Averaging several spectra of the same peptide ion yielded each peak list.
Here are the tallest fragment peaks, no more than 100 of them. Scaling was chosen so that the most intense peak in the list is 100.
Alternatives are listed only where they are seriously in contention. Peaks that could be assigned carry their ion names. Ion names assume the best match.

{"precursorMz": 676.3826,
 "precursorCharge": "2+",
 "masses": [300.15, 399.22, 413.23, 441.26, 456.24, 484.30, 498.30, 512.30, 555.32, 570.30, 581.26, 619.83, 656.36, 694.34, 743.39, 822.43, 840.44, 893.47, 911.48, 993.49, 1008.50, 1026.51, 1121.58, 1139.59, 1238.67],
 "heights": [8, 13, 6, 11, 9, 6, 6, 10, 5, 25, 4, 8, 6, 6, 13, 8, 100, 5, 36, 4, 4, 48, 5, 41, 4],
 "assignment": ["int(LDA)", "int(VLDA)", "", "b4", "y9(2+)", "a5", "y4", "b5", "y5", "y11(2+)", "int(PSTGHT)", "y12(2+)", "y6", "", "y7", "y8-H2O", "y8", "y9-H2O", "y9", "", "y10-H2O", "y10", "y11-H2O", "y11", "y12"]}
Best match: LVLDAPSTGHTLK, almost certain, 99%
Calculated monoisotopic mass: 1350.7507 Da
Residues whose order the peaks leave open: H10-K13

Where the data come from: This sample is of Zea mays origin. Ion dissociation was performed by CID.